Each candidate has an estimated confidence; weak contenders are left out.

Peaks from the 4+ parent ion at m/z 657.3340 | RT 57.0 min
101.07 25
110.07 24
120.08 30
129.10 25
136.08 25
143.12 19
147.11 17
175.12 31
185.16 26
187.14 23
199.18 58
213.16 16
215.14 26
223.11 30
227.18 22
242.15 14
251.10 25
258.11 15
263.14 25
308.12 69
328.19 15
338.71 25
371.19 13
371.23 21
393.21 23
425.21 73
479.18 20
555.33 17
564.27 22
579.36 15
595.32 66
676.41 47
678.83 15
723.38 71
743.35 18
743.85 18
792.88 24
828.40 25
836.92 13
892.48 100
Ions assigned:
101.07	immonium Q
110.07	immonium H
175.12	y1
199.18	a2
227.18	b2
338.71	y6 2+
371.19	LQE internal
579.36	y5
676.41	y6
678.83	y12 2+
743.35	y13 2+
743.85	y13 2+ isotope
792.88	y14 2+
828.40	y15 2+
Candidate sequences:
1) LLQELLNM(+15.99)AVEGDHSM(+15.99)HPPPPIR - 90%
Formula: C114H184N32O35S2 | Calculated mass: 2625.3043 Da | Error: +1.0 ppm | Share of listed intensity explained: 30% | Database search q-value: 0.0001 | Source protein: Neurobeachin-like protein 2 (Nbeal2, Q6ZQA0) | Location: 424-446 | Organism: Mus musculus | Order not fixed by the main ion series: Q3-M8, G12-H17, P19-I22

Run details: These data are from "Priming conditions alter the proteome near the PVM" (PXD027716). This sample is of Mus musculus origin. Recorded for this sample: strain: T. gondii ME49 expressing GFP and luciferase; material: bone marrow-derived dendritic cells; treatment: Toxoplasma gondii infection; time: 2 h post-infection. Peptides were produced with trypsin as the protease. These are HCD spectra acquired on Q Exactive HF.